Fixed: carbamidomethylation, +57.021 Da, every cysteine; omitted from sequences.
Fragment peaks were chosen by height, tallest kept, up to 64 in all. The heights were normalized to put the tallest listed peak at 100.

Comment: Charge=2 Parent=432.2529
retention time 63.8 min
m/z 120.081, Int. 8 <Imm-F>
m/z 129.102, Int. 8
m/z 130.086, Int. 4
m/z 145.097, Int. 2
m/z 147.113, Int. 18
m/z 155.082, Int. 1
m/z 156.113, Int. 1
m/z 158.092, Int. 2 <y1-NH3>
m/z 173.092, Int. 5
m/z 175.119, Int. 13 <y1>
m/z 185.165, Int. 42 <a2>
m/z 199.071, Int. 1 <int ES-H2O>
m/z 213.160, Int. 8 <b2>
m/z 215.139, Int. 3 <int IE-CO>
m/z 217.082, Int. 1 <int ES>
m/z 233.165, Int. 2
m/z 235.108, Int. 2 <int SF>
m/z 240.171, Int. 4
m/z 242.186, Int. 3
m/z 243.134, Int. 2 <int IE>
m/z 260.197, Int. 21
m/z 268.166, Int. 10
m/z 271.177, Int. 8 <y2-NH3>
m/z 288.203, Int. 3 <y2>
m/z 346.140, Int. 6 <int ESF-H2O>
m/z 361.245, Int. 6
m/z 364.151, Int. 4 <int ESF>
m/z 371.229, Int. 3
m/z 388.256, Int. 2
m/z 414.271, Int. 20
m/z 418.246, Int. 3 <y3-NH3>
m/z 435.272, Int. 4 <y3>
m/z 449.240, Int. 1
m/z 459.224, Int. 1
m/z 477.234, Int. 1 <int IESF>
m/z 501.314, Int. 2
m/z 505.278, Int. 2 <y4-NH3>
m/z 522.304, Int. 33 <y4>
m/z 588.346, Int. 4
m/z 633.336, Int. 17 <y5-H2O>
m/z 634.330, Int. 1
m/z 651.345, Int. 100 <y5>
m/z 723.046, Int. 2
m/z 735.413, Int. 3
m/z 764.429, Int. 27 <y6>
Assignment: VIESFIR
ID confidence: near certain
Mods: none; Molecular formula: C40H66N10O11; Monoisotopic mass: 862.4913 Da; Bonds covered: 6 of 6; Precursor neutral mass: 862.491 Da; Order taken from the database: none

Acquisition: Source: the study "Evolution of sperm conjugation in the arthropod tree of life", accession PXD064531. Sample details: organism: Cuerna striata; material: spermatostyles (pooled from several males); extract: SDS-PAGE gel slice, in-gel tryptic digest; fraction: gel slice 3. Digested with trypsin. Measurements were performed with Orbitrap Fusion Lumos as the instrument.